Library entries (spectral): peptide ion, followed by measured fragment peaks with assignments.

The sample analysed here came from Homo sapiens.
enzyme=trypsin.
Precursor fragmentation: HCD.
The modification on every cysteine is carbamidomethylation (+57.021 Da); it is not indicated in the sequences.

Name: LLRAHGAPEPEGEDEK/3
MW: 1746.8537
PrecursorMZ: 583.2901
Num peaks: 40
110.071 73 immonium H
129.102 127 y1-H2O
130.086 67 y1-NH3
147.112 90 y1
199.107 362 internal-PE-CO
227.102 471 internal-PE
258.144 198 y2-H2O
276.154 173 y2
282.192 182
284.123 45 internal-PEG
296.189 121 b5++
310.702 178
324.699 541 b6++
346.220 218
360.218 429 b7++
383.275 46 b3
391.181 85 y3
402.173 178 y7++
408.744 63 b8++
413.165 81 internal-EPEG
459.268 48
473.265 110 b9++
515.221 49 y9++
528.192 272 internal-PEGED
577.245 249 y5
591.370 99 b5
648.392 167 b6
657.234 59 internal-PEGEDE
675.244 52
691.434 541 a7
706.287 110 y6
719.429 766 b7
754.286 47
785.329 74 y7-H2O
803.339 999 y7
914.371 78 y8-H2O
917.529 108 a9
932.384 56 y8
945.524 161 b9
1029.433 161 y9
Confidence: 99%